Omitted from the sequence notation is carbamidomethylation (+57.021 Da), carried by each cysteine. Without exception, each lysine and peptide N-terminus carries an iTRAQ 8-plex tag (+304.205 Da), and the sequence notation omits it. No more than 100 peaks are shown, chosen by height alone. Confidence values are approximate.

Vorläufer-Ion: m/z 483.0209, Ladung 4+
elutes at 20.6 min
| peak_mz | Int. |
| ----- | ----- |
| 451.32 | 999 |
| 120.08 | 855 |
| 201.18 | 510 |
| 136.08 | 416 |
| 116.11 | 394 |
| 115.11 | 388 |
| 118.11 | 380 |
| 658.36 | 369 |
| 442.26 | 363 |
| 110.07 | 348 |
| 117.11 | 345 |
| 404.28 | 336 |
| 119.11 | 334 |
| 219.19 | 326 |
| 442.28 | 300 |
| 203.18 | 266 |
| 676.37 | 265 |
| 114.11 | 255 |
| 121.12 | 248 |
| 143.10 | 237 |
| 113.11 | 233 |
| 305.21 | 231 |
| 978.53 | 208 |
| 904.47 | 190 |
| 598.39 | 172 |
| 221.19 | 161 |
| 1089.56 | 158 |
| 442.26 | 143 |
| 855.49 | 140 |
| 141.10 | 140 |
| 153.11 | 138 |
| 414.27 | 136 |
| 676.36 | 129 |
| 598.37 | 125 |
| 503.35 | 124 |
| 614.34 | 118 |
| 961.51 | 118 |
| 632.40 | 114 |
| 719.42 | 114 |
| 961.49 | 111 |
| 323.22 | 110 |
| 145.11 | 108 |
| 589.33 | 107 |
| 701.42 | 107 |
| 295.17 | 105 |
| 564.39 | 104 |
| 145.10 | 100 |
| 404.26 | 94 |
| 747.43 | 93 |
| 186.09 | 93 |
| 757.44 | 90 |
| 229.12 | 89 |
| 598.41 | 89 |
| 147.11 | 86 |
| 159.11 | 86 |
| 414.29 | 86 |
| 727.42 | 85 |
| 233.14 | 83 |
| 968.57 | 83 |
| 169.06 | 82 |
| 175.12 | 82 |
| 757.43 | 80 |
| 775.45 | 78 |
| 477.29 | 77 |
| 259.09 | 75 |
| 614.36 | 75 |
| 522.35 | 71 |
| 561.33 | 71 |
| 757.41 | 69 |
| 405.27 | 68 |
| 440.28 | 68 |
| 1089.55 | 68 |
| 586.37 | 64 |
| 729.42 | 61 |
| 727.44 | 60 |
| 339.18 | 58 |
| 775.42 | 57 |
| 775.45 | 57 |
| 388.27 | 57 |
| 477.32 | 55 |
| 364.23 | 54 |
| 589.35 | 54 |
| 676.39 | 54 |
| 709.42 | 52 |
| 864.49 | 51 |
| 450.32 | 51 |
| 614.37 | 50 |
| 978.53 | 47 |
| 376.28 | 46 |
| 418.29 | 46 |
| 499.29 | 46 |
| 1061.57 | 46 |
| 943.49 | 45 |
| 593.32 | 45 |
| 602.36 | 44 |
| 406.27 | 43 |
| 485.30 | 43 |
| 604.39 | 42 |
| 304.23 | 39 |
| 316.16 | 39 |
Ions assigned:
y1 +K 451.32
y2 +F 598.39
y3 +E 727.42
y5 +QL 968.57
b1 +H 442.26
b2 +F 589.35
b2++ 295.17
b3 +S 676.37
b4 +V 775.45
b5 +E 904.47
b6 +G 961.51
b7 +Q 1089.56
y3-H2O 709.42
b3-H2O 658.36
b4-H2O 757.43
b6-H2O 943.49
b8-NH3++ 593.32
a1 414.27
a2 561.33
a7 1061.57
immonium H 110.07
reporter 113.11
reporter 114.11
reporter 115.11
reporter 116.11
reporter 117.11
reporter 118.11
reporter 119.11
reporter 121.12
Sequences that fit:
#1 HFSVEGQLEFK (0.99)
PTMs: only the fixed ones
Monoisotopic mass: 1928.0617 Da
Precursor mass error: -3.7 ppm
Share of listed intensity explained: 41%
Bonds covered: 10 of 10
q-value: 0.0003
Precursor neutral mass: 1928.054 Da

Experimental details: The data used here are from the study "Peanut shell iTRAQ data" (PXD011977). Material from Arachis hypogaea was analysed. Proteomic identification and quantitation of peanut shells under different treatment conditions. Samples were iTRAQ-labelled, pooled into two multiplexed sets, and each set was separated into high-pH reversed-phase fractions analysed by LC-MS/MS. Sample conditions: run type: fraction series; material: shell; extract: high-pH reversed-phase peptide fraction; itraq channels: mixed treatment conditions. Protease: trypsin. The experiment used TripleTOF 5600 as its mass spectrometer.